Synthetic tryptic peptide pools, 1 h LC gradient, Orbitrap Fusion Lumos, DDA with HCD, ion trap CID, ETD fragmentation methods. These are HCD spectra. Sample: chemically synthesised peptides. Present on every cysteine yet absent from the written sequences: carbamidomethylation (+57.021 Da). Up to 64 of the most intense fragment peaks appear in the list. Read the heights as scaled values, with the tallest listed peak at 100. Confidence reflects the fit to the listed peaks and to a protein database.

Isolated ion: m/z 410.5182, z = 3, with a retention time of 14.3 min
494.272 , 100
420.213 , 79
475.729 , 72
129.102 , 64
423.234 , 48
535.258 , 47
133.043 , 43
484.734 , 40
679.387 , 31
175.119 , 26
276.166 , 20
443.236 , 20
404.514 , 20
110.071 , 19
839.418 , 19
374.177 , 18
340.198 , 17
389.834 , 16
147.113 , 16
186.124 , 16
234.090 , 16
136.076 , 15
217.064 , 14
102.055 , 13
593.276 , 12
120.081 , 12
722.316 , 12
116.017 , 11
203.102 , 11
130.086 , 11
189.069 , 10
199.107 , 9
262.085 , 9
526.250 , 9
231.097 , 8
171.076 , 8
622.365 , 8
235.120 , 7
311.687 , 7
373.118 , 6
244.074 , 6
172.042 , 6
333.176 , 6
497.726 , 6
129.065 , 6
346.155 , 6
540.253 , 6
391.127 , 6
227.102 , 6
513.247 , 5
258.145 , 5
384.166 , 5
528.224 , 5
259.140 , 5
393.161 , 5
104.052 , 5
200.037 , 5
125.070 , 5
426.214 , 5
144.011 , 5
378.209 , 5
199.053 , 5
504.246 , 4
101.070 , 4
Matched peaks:
| m/z | ion |
|---|---|
| 102.06 | Imm-E |
| 120.08 | Imm-F |
| 133.04 | a1 |
| 175.12 | y1 |
| 186.12 | int. GK |
| 203.10 | int. TE-CO |
| 231.10 | int. TE |
| 234.09 | a2 |
| 244.07 | b2-H2O |
| 259.14 | y2-NH3 |
| 262.09 | b2 |
| 276.17 | y2 |
| 311.69 | y5(2+) |
| 340.20 | y6(2+) |
| 346.16 | int. CGK |
| 373.12 | b3-H2O |
| 391.13 | b3 |
| 404.51 | parent-H2O(3+) |
| 420.21 | y7(2+) |
| 423.23 | y3 |
| 475.73 | y8-H2O(2+) |
| 484.73 | y8(2+) |
| 494.27 | y4 |
| 526.25 | y9-H2O(2+) |
| 535.26 | y9(2+) |
| 622.37 | y5 |
| 679.39 | y6 |
| 839.42 | y7 |
ID: CTECGKAFTR
How sure: very strong
Monoisotopic mass: 1228.5329 Da
Error: -0.1 ppm
Share of listed intensity explained: 66%
Bonds covered: 9 of 9
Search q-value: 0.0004
Neutral mass: 1228.533 Da
Order not shown by the fragments: none